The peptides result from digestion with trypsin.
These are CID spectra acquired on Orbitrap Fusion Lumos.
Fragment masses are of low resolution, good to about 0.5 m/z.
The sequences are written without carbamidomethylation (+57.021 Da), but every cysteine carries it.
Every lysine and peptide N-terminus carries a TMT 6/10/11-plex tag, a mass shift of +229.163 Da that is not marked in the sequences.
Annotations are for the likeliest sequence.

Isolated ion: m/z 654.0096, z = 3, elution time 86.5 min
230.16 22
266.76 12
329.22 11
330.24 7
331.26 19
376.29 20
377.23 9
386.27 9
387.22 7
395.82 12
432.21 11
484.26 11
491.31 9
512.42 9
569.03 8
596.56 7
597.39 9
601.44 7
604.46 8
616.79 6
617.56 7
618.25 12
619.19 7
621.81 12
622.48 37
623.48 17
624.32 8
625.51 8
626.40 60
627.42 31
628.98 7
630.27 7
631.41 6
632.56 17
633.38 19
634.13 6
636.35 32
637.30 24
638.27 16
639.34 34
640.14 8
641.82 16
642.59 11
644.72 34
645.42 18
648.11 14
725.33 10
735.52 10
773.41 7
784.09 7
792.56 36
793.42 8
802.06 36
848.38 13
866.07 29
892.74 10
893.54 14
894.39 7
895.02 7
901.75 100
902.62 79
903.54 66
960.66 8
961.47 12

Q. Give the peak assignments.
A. 376.29 -> y1, 266.76 -> y2++, 331.26 -> y3++, 395.82 -> y4++, 618.25 -> y8++, 735.52 -> y10++, 792.56 -> y11++, 491.31 -> b2, 725.33 -> b4, 773.41 -> y4-NH3, 512.42 -> b7-H2O++, 648.11 -> p-H2O+++

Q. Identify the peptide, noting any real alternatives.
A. FNFSSQTEEERK
Estimated confidence: very strong

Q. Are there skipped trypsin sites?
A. After R11; 1 in total.

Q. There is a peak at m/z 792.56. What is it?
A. m/z 792.56 = y11++; the last 11 residues (NFSSQTEEERK), charge 2+.